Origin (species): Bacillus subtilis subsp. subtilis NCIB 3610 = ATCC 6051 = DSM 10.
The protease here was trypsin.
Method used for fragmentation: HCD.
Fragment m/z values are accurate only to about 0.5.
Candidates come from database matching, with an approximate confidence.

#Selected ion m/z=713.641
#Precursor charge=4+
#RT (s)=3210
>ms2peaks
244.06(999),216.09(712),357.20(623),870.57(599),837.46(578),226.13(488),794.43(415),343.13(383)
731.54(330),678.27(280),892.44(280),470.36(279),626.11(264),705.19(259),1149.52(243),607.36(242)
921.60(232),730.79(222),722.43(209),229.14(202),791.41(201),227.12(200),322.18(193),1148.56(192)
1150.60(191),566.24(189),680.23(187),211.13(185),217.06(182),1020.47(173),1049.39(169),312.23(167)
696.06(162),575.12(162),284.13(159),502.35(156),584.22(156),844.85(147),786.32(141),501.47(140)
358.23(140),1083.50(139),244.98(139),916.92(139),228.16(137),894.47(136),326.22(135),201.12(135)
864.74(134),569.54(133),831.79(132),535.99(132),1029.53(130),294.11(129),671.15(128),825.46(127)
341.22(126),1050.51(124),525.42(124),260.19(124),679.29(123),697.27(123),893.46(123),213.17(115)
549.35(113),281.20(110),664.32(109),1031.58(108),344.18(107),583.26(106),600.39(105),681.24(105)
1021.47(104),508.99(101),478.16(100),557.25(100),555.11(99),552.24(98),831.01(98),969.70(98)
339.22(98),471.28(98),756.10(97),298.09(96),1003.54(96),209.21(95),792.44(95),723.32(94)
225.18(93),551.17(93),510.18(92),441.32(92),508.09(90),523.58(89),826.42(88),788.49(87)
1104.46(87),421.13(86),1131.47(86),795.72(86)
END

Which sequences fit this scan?
#1 NEVENTGVAHIVQPLTEQTLAHLPLK - secure, 99%

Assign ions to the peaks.
216.09: a2, 226.13: b2-H2O, 244.06: b2, 260.19: y2, 343.13: b3, 357.20: y3, 358.23: y3 13C, 470.36: y4, 471.28: y4 13C, 607.36: y5, 678.27: y6, 679.29: y6 13C, 730.79: y13²⁺, 791.41: y7, 792.44: y7 13C, 837.46: y23³⁺, 870.57: y24³⁺, 892.44: y8, 893.46: y8 13C, 969.70: y17²⁺, 1020.47: y9, 1021.47: y9 13C, 1149.52: y10, 1150.60: y10 13C

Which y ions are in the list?
y2, y3, y4, y5, y6, y7, y8, y9, y10, y13, y17, y23 and y24.

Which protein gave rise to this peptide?
Probable metallo-hydrolase YybB (yybB, P37502), residues 107 to 132.

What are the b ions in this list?
b2 and b3.

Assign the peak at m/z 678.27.
At m/z 678.27 the ion is y6, which denotes the last 6 residues (AHLPLK), charge 1+.